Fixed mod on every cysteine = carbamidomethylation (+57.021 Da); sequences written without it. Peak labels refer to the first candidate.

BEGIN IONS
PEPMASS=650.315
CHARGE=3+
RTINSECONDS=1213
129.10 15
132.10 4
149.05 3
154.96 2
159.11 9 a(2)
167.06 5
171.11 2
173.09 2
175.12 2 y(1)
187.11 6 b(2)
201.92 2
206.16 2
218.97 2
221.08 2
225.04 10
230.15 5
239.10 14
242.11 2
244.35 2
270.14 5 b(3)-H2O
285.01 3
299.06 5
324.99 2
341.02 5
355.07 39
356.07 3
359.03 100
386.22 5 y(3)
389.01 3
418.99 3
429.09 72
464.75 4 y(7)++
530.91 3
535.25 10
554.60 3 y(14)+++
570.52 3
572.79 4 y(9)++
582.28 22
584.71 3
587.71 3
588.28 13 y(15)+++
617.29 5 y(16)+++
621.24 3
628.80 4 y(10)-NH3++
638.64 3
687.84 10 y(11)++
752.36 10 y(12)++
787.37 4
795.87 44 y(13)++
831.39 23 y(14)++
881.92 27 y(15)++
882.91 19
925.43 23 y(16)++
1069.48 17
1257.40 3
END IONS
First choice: VSTASETESEKREEPNR
Estimated confidence: very high
Elemental formula: C77H129N25O34
Theoretical neutral mass: 1947.9134 Da
Matched intensity: 33%
Bond coverage: 10 of 16
Precursor neutral mass: 1947.923 Da

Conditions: The specimen is from Homo sapiens. Precursor fragmentation: HCD.